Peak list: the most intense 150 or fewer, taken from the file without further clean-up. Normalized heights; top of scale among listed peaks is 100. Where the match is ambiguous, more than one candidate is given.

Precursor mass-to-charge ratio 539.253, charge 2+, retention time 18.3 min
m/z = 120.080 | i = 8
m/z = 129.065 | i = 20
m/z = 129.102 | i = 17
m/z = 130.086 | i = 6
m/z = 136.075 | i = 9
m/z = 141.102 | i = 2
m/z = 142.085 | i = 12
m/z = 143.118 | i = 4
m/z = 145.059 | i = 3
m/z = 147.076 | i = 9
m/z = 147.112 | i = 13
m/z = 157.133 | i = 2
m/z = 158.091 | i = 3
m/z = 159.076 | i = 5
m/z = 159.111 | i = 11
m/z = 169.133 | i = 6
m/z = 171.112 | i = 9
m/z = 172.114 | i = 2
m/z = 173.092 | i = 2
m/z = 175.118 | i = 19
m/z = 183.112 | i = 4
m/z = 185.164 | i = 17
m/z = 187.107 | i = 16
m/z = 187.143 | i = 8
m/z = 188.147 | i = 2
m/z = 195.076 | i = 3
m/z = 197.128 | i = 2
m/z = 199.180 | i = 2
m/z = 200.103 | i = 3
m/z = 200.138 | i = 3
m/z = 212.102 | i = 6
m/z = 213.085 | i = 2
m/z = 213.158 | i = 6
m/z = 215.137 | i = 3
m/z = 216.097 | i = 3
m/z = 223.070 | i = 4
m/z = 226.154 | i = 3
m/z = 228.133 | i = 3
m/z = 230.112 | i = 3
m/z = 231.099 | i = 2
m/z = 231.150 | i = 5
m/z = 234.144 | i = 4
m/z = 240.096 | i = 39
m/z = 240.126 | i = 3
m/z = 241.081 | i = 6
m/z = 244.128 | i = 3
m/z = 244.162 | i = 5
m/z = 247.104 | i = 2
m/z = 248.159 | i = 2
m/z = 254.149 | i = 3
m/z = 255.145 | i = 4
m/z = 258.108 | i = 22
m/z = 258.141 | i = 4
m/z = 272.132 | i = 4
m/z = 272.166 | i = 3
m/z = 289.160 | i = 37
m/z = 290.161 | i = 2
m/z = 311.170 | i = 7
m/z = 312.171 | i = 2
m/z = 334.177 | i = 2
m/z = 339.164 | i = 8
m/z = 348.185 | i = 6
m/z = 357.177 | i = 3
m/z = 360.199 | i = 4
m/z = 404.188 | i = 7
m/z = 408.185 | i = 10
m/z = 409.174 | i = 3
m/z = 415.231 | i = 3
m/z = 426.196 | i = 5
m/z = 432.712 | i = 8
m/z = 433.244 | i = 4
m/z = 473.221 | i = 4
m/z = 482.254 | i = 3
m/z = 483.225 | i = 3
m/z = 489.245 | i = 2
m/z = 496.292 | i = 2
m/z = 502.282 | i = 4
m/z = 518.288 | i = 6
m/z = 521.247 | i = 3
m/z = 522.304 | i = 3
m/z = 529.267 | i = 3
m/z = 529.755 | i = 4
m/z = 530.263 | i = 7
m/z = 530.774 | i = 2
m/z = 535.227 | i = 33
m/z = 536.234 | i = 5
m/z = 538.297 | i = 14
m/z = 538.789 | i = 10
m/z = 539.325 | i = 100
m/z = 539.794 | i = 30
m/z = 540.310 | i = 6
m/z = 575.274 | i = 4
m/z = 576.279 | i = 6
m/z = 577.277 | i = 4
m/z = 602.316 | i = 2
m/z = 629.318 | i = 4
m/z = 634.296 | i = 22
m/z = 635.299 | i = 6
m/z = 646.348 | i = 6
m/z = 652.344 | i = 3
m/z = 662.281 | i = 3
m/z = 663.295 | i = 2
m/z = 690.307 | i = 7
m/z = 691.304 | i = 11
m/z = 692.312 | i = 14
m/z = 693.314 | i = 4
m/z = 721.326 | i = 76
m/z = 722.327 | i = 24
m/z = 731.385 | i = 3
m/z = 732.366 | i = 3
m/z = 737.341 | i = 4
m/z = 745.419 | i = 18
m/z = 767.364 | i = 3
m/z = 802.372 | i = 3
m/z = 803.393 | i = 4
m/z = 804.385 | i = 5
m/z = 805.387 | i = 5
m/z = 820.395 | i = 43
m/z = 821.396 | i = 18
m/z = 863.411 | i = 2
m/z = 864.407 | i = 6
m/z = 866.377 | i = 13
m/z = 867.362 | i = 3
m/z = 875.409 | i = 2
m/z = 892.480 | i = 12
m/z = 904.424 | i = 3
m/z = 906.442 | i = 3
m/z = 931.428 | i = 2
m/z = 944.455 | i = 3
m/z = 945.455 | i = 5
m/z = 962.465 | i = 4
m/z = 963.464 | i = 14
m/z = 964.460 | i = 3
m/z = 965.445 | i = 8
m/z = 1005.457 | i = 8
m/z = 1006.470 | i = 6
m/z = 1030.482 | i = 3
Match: EQVSVMDNR - almost certain, 99%
PTMs: none | Monoisotopic mass: 1076.4921 Da | Explained intensity: 34% | Bonds covered: 7 of 8 | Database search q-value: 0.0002 | Protein match: Hepatocyte growth factor-regulated tyrosine kinase substrate (hgrs-1, Q17796) | Species: Caenorhabditis elegans | Order not fixed by the main ion series: E1-Q2
Assignments:
| m/z | ion |
|---|---|
| 158.091 | y1-NH3 |
| 175.118 | y1 |
| 230.112 | a2 |
| 240.096 | b2-H2O |
| 241.081 | b2-NH3 |
| 258.108 | b2 |
| 272.132 | y2-NH3 |
| 289.160 | y2 |
| 290.161 | y2 M+1 |
| 339.164 | b3-H2O |
| 357.177 | b3 |
| 404.188 | y3 |
| 426.196 | b4-H2O |
| 535.227 | y4 |
| 536.234 | y4 M+1 |
| 634.296 | y5 |
| 635.299 | y5 M+1 |
| 721.326 | y6 |
| 722.327 | y6 M+1 |
| 820.395 | y7 |
| 821.396 | y7 M+1 |
| 931.428 | y8-NH3 |

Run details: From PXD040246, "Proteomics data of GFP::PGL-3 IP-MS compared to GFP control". The sample under study is from Caenorhabditis elegans. Sample details: material: embryos; treatment: heat stress (26 °C); extract: GFP-Trap immunoprecipitation. Proteolysis: trypsin. MS/MS on Orbitrap Exploris 480, fragmentation by HCD.